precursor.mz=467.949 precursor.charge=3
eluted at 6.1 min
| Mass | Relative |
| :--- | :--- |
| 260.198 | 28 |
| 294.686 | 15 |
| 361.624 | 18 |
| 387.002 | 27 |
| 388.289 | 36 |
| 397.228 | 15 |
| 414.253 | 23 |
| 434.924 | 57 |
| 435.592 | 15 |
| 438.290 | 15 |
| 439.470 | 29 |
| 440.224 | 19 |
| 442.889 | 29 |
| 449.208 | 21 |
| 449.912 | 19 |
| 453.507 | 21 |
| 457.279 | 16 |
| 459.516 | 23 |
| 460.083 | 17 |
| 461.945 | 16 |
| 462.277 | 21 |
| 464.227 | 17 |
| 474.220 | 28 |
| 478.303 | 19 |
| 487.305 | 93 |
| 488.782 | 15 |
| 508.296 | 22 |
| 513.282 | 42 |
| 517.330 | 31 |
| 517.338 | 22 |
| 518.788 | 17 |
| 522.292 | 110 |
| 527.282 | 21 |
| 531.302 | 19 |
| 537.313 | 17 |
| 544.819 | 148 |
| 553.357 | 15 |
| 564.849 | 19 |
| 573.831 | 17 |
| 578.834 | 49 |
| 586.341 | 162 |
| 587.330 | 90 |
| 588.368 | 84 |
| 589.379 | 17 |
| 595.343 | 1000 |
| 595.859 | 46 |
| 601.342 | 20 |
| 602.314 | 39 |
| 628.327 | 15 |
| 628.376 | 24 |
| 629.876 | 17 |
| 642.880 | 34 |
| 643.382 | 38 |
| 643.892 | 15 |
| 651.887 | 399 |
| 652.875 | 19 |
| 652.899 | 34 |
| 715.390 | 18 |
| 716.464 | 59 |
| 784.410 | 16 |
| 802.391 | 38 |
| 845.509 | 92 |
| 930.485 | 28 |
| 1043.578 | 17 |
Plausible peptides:
* VITDKEKAEKLK, probability 99%
Mods: none | Explained intensity: 69% | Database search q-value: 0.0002 | Protein match: Large ribosomal subunit protein eL38 (Rpl38, Q9JJI8) | Protein positions: 46-57 | Protein's organism: Mus musculus | Measured neutral mass: 1400.825 Da | Order taken from the database: none
Peak annotations: 260.198 [y2]; 294.686 [y5++]; 388.289 [y3]; 397.228 [y10+++]; 414.253 [y7-H2O++]; 434.924 [y11+++]; 457.279 [int(KEKA)]; 461.945 [precursor-H2O+++]; 462.277 [precursor-NH3+++]; 474.220 [int(TDKE)]; 478.303 [y8-H2O++]; 487.305 [y8++]; 517.338 [y4]; 544.819 [y9++]; 586.341 [y10-H2O++]; 588.368 [y5]; 595.343 [y10++]; 628.376 [b11++]; 642.880 [y11-H2O++]; 643.382 [y11-NH3++]; 651.887 [y11++]; 716.464 [y6]; 845.509 [y7]

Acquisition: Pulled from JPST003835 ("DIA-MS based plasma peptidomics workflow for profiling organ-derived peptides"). Sample organism: Mus musculus. Sample conditions: material: pancreas; extract: endogenous peptide extract. Enzyme: none (no digestion step). Instrument: timsTOF HT.